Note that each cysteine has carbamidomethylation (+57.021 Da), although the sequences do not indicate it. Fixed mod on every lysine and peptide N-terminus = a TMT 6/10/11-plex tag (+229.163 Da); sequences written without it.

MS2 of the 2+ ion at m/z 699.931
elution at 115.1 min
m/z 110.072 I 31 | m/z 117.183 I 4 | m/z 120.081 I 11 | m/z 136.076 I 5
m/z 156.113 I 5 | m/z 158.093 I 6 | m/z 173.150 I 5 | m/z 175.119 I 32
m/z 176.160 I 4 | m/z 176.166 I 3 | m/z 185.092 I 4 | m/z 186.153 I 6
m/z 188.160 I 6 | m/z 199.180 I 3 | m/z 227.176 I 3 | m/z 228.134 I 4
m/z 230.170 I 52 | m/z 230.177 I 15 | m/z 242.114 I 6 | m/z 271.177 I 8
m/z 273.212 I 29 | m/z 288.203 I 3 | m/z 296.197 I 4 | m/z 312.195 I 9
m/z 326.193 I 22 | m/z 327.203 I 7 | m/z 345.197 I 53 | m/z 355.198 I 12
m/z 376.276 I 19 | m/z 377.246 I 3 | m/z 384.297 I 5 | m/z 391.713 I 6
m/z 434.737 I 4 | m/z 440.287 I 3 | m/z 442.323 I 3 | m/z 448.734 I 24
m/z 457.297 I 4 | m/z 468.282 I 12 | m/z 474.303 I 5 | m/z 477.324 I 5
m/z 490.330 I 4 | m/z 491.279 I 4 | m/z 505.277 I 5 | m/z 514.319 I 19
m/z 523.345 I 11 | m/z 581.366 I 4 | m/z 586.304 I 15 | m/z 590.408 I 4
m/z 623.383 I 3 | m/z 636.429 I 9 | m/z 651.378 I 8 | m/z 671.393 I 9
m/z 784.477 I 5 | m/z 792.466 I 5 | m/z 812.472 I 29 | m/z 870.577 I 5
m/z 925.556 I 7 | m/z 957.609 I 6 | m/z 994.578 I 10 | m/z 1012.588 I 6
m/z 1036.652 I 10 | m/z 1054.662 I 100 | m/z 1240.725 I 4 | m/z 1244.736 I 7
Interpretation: DPSGLLISVIR
ID confidence: 0.99
Modifications: only the fixed ones
Formula: C60[13C]4H112N15[15N]O18
Theoretical neutral mass: 1397.8445 Da
Explained intensity: 54%
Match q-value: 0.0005
Measured neutral mass: 1397.847 Da
Residues the ladder does not order: none
Labelled peaks:
175.119 y1
288.203 y2
474.303 y4
870.577 y8
957.609 y9
1054.662 y10
345.197 b1
586.304 b4
812.472 b6
925.556 b7
1012.588 b8
158.093 y1-NH3
271.177 y2-NH3
1036.652 y10-H2O
994.578 b8-H2O
784.477 a6
185.092 internal-PS
199.180 internal-LL-CO
227.176 internal-LL
242.114 internal-PSG
355.198 internal-PSGL
468.282 internal-PSGLL
581.366 internal-PSGLLI
230.170 whole tag

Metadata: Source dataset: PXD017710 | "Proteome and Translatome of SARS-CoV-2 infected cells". Organism(s): Homo sapiens. Sample details: run type: fraction series; material: cells; fraction: 7. Protease: trypsin. The instrument was Q Exactive HF, and the fragmentation method was HCD.